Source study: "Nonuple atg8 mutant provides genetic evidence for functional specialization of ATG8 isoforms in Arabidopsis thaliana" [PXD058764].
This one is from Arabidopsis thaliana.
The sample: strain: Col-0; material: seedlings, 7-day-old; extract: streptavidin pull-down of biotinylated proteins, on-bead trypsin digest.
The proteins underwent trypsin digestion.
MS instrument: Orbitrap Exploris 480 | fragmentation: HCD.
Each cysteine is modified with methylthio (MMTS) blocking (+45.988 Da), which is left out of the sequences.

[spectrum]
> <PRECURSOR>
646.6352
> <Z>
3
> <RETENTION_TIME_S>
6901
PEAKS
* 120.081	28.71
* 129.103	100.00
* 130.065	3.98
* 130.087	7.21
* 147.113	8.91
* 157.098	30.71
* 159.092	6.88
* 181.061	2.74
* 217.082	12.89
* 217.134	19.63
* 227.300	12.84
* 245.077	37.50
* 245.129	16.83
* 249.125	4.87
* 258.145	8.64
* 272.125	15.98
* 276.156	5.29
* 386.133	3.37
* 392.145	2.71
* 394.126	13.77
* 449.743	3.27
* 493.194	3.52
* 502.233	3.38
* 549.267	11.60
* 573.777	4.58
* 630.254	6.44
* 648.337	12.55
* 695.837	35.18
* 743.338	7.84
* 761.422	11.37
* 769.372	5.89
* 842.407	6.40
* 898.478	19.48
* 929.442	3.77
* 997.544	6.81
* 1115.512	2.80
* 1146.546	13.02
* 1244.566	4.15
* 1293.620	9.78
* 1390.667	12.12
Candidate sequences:
  GVDEFPFCVHLVSWEK - 99%
Modified residues: only the fixed ones
Chemical formula: C90H128N20O24S2
Error: -0.7 ppm
Explained intensity: 92%
Backbone bonds with an ion: 13 of 15
Precursor neutral mass: 1936.884 Da
Peak assignments: 120.081 is Imm-F, 129.103 is a2, 130.087 is y1-NH3, 147.113 is y1, 157.098 is b2, 159.092 is Imm-W, 217.082 is int(DE-CO), 217.134 is int(FP-CO), 245.077 is int(DE), 245.129 is int(FP), 258.145 is y2-H2O, 272.125 is b3, 276.156 is y2, 386.133 is int(CVH), 392.145 is int(DEF), 394.126 is int(PFC), 449.743 is y7 2+, 493.194 is int(PFCV), 502.233 is int(VSWE), 549.267 is y4, 573.777 is y9 2+, 630.254 is int(PFCVH), 648.337 is y5, 695.837 is y11 2+, 743.338 is int(PFCVHL), 761.422 is y6, 769.372 is y12 2+, 898.478 is y7, 997.544 is y8, 1146.546 is y9, 1293.620 is y10, 1390.667 is y11